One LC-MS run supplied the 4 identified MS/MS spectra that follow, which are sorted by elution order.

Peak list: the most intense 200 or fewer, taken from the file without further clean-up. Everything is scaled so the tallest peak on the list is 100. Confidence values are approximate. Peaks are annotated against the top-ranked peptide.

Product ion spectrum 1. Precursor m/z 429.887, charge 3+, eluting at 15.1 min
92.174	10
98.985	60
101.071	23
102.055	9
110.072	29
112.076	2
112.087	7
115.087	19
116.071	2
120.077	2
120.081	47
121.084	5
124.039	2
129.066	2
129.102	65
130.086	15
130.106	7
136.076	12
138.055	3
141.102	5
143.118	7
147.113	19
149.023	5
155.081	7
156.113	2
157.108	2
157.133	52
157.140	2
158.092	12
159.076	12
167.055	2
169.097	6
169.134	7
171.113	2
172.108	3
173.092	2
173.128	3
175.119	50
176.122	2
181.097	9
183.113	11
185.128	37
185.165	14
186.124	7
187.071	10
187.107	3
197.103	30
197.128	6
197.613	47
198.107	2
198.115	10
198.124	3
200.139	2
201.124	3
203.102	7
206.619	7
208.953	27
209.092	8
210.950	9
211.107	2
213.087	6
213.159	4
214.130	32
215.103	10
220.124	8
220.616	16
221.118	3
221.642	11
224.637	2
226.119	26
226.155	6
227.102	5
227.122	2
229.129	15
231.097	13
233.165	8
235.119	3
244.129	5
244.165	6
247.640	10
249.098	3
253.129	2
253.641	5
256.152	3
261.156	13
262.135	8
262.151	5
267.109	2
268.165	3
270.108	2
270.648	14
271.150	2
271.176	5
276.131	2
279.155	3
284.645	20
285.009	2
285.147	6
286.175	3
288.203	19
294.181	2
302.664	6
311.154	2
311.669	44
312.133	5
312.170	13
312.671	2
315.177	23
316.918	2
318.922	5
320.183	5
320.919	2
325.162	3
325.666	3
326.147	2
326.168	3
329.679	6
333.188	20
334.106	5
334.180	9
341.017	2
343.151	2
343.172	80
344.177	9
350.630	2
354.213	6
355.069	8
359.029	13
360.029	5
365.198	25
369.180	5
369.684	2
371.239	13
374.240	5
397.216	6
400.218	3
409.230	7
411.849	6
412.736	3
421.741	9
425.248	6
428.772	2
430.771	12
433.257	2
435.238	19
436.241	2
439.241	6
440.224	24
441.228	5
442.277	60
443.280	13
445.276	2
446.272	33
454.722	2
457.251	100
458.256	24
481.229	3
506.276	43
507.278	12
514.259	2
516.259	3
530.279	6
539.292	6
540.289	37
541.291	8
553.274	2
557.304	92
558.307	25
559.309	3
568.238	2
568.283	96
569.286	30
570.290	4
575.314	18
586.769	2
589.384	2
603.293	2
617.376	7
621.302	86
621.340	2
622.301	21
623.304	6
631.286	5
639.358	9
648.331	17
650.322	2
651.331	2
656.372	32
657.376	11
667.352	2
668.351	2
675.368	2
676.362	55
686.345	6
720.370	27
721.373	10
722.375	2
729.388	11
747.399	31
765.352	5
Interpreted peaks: 175.119 y1, 288.203 y2, 435.238 y3, 506.276 y4, 253.641 y4++, 621.302 y5, 311.154 y5++, 720.370 y6, 214.130 b2, 343.172 b3, 440.224 b4, 220.616 b4++, 568.283 b5, 284.645 b5++, 667.352 b6, 334.180 b6++, 157.108 y1-H2O, 158.092 y1-NH3, 271.176 y2-NH3, 371.239 y3-CH4SO, 442.277 y4-CH4SO, 221.642 y4-CH4SO++, 557.304 y5-CH4SO, 603.293 y5-H2O, 279.155 y5-CH4SO++, 656.372 y6-CH4SO, 197.103 b2-NH3, 325.162 b3-H2O, 326.147 b3-NH3, 276.131 b5-NH3++, 650.322 b6-NH3, 765.352 b7-NH3, 315.177 a3, 540.289 a5, 639.358 a6, 334.106 internal DAM(ox), 101.071 Q immonium, 102.055 E immonium, 112.087 R-NH3 immonium, 176.122 y1 iso1, 198.107 b2-NH3 iso1, 221.118 b4++ iso1, 285.147 b5++ iso1, 344.177 b3 iso1, 436.241 y3 iso1, 441.228 b4 iso1, 443.280 y4-CH4SO iso1, 507.278 y4 iso1, 541.291 a5 iso1, 558.307 y5-CH4SO iso1, 559.309 y5-CH4SO iso2, 569.286 b5 iso1, 570.290 b5 iso2, 622.301 y5 iso1, 623.304 y5 iso2, 651.331 b6-NH3 iso1, 657.376 y6-CH4SO iso1, 721.373 y6 iso1, 722.375 y6 iso2
Best candidate: GREPQVDAM(ox)LR [99%]
Molecular formula: C52H90N18O18S

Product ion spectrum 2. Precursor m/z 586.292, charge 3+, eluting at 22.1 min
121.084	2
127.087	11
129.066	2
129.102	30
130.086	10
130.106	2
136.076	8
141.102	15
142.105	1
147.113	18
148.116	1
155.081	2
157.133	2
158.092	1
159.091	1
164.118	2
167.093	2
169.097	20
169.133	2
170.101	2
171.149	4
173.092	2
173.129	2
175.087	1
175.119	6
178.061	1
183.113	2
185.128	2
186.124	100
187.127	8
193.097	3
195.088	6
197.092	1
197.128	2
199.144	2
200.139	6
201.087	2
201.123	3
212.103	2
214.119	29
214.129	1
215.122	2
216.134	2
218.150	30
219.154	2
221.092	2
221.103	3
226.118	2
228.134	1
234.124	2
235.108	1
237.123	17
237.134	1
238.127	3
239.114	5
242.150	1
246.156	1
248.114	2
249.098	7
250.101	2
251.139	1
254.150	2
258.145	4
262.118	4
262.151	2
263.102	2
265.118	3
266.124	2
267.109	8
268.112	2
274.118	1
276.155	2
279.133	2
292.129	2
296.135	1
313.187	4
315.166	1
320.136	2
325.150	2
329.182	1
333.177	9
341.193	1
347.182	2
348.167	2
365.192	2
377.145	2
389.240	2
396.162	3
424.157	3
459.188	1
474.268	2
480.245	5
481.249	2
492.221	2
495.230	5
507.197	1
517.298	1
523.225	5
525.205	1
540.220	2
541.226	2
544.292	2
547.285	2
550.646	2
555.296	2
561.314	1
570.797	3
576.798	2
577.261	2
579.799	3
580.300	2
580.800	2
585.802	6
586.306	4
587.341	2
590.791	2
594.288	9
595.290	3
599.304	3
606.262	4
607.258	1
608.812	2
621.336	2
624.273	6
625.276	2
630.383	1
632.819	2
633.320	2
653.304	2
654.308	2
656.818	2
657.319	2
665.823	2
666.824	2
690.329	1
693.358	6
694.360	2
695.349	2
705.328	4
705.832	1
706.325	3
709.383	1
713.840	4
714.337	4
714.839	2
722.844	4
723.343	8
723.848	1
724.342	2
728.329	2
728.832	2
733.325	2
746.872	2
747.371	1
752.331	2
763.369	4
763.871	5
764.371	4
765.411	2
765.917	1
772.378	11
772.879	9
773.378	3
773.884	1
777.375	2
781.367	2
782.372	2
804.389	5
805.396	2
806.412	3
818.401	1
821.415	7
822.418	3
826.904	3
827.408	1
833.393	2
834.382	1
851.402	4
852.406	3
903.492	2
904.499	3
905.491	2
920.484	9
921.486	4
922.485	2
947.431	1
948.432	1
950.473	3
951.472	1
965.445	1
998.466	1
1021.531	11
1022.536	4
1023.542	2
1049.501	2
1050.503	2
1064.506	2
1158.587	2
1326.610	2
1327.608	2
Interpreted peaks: 175.119 y1, 246.156 y2, 474.268 y4, 621.336 y5, 806.412 y7, 1049.501 y9, 632.819 y11++, 690.329 y12++, 746.872 y13++, 265.118 b2, 158.092 y1-NH3, 237.123 a2, 136.076 Y immonium, 238.127 a2 iso1, 633.320 y11++ iso1, 747.371 y13++ iso1, 1050.503 y9 iso1
Best candidate: TYLDSKDQGQFEVAR [90%]
Molecular formula: C76H117N21O27

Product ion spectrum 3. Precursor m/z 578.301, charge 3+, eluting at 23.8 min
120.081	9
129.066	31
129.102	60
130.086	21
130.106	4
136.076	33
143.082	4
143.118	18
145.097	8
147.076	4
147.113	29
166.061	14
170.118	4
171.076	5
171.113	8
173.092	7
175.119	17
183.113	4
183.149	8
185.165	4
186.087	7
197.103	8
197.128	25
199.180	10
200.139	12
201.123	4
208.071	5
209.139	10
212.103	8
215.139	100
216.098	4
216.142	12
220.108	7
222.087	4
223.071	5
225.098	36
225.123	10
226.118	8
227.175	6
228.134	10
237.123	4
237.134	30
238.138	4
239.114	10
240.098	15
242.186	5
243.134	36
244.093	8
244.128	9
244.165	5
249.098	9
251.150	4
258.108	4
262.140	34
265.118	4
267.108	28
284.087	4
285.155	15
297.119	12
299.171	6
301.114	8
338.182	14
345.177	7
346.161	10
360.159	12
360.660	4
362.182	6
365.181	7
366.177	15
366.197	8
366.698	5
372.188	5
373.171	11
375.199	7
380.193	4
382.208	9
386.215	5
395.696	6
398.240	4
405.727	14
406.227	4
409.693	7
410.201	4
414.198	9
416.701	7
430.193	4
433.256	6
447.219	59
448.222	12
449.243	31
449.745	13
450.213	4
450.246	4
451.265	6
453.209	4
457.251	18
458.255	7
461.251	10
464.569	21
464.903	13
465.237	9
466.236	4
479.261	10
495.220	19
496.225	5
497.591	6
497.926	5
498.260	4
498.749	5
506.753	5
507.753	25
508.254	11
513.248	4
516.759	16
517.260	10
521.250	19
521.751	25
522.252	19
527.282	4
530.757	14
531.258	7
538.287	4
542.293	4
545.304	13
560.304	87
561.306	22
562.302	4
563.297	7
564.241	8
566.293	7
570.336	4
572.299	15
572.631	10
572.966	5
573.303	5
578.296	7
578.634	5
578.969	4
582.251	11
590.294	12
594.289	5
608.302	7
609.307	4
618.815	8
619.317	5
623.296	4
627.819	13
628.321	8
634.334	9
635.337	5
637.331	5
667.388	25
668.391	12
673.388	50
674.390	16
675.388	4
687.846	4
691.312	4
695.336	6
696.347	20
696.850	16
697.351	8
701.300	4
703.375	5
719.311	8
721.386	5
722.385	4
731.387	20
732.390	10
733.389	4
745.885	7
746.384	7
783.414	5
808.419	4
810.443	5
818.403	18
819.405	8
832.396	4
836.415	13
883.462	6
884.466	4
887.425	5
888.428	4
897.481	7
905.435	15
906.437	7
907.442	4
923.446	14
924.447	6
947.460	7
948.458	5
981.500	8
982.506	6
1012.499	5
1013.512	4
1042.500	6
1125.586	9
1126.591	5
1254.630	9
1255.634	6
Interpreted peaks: 147.113 y1, 262.140 y2, 447.219 y4, 560.304 y5, 673.388 y6, 810.443 y7, 405.727 y7++, 897.481 y8, 449.243 y8++, 1012.499 y9, 506.753 y9++, 1125.586 y10, 563.297 y10++, 1254.630 y11, 627.819 y11++, 696.347 y12++, 464.569 y12+++, 745.885 y13++, 497.591 y13+++, 243.134 b2, 479.261 b4, 608.302 b5, 721.386 b6, 836.415 b7, 923.446 b8, 530.757 b9++, 129.102 y1-H2O, 130.086 y1-NH3, 244.128 y2-H2O, 372.188 y3-H2O, 373.171 y3-NH3, 430.193 y4-NH3, 542.293 y5-H2O, 618.815 y11-H2O++, 225.123 b2-H2O, 461.251 b4-H2O, 590.294 b5-H2O, 703.375 b6-H2O, 818.403 b7-H2O, 905.435 b8-H2O, 1042.500 b9-H2O, 521.751 b9-H2O++, 215.139 a2, 451.265 a4, 808.419 a7, 572.299 prec-H2O+++, 578.296 prec+++, 143.118 internal IG-CO, 171.113 internal IG, 186.087 internal GQ, 197.103 internal SH-CO, 199.180 internal II-CO, 209.139 internal VH-CO, 216.098 internal QD-CO, 225.098 internal SH, 227.175 internal II, 237.134 internal VH, 239.114 internal HE-CO, 244.093 internal QD, 249.098 internal HE-H2O, 251.150 internal HI, 267.108 internal HE, 299.171 internal IGQ, 301.114 internal GQD, 338.182 internal SHI, 362.182 internal HEL-H2O, 366.177 internal VHE, 380.193 internal HEL, 414.198 internal IGQD, 453.209 internal LDSH, 495.220 internal HELD, 130.106 y1-H2O iso1, 216.142 a2 iso1, 238.138 internal VH iso1, 406.227 y7++ iso1, 448.222 y4 iso1, 449.745 y8++ iso1, 450.246 y8++ iso2, 464.903 y12+++ iso1, 465.237 y12+++ iso2, 496.225 internal HELD iso1, 497.926 y13+++ iso1, 498.260 y13+++ iso2, 522.252 b9-H2O++ iso1, 531.258 b9++ iso1, 561.306 y5 iso1, 572.631 prec-H2O+++ iso1, 572.966 prec-H2O+++ iso2, 573.303 prec-H2O+++ iso3, 578.634 prec+++ iso1, 578.969 prec+++ iso2, 609.307 b5 iso1, 619.317 y11-H2O++ iso1, 628.321 y11++ iso1, 674.390 y6 iso1, 675.388 y6 iso2, 696.850 y12++ iso1, 697.351 y12++ iso2, 722.385 b6 iso1, 746.384 y13++ iso1, 819.405 b7-H2O iso1, 906.437 b8-H2O iso1, 907.442 b8-H2O iso2, 924.447 b8 iso1, 1126.591 y10 iso1, 1255.634 y11 iso1
Best candidate: EIVHELDSHIIGQDK [99%]
Molecular formula: C75H121N21O26

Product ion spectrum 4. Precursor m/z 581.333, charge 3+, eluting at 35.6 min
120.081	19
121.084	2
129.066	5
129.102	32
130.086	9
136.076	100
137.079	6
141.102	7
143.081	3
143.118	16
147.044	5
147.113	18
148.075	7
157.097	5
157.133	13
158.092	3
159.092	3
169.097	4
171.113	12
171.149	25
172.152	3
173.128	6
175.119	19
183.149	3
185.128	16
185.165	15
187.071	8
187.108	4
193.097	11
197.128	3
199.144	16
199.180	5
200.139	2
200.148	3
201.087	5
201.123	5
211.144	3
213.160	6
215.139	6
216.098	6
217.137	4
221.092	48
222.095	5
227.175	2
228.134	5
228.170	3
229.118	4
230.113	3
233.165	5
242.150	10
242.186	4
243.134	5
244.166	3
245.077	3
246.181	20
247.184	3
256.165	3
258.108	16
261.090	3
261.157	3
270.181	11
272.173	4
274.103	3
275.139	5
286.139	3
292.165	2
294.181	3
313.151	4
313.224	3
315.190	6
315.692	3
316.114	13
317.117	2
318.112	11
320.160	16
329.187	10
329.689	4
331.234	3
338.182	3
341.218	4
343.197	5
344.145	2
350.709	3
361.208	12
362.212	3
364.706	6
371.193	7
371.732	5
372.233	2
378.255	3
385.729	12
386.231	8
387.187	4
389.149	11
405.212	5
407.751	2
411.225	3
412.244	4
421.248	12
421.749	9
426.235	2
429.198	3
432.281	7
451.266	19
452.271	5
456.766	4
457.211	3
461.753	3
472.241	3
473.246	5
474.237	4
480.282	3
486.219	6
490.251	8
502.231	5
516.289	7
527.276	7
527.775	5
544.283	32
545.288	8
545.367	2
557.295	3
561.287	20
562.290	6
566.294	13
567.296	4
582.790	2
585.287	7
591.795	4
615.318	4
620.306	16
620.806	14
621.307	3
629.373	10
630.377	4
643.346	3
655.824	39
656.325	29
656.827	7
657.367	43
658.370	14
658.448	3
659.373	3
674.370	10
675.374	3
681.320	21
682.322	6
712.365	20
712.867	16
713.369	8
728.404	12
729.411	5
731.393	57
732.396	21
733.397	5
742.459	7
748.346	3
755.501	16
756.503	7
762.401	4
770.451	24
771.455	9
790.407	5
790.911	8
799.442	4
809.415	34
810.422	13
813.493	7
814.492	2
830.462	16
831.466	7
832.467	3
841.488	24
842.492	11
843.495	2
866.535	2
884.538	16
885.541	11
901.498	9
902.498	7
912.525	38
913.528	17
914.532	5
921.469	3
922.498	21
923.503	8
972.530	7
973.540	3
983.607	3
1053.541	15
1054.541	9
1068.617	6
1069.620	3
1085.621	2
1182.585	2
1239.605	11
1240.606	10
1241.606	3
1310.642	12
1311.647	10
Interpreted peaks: 147.113 y1, 246.181 y2, 361.208 y3, 490.251 y4, 561.287 y5, 674.370 y6, 731.393 y7, 830.462 y8, 901.498 y9, 972.530 y10, 1085.621 y11, 473.246 b4, 544.283 b5, 657.367 b6, 329.187 b6++, 770.451 b7, 385.729 b7++, 841.488 b8, 421.248 b8++, 912.525 b9, 456.766 b9++, 1068.617 b11, 129.102 y1-H2O, 130.086 y1-NH3, 228.170 y2-H2O, 343.197 y3-H2O, 472.241 y4-H2O, 412.244 b8-H2O++, 516.289 a5, 629.373 a6, 742.459 a7, 813.493 a8, 228.134 internal AVG, 242.150 internal AAV, 256.165 internal LAA, 270.181 internal VGI, 316.114 internal AED, 341.218 internal AVGI, 344.145 internal EDV, 371.193 internal GIAE, 429.198 internal IAED, 247.184 y2 iso1, 317.117 internal AED iso1, 329.689 b6++ iso1, 362.212 y3 iso1, 386.231 b7++ iso1, 421.749 b8++ iso1, 545.288 b5 iso1, 562.290 y5 iso1, 630.377 a6 iso1, 658.370 b6 iso1, 659.373 b6 iso2, 675.374 y6 iso1, 732.396 y7 iso1, 733.397 y7 iso2, 771.455 b7 iso1, 814.492 a8 iso1, 831.466 y8 iso1, 832.467 y8 iso2, 842.492 b8 iso1, 843.495 b8 iso2, 902.498 y9 iso1, 913.528 b9 iso1, 914.532 b9 iso2, 973.540 y10 iso1, 1069.620 b11 iso1
Best candidate: TRSQAILAAVGIAEDVK [99%]
Molecular formula: C75H132N22O25
Probably mixed in: YGVIAGEMIKDDLYR/3 at m/z 581.63, with 175.119 y1, 221.092 b2, 320.160 b3, 338.182 y2, 451.266 y3, 566.294 y4, 681.320 y5, 809.415 y6, 922.498 y7, 1053.541 y8, 1182.585 y9, 1239.605 y10, 1310.642 y11

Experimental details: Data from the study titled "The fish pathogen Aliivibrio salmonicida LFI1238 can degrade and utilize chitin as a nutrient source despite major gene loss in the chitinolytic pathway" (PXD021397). organism=Aliivibrio salmonicida LFI1238. Sample details: strain: LFI1238; medium: minimal medium with 1% beta-chitin as sole carbon source; time: mid-exponential phase. Proteins were cut into peptides with trypsin. Tandem mass spectra were obtained on Q Exactive by means of HCD fragmentation.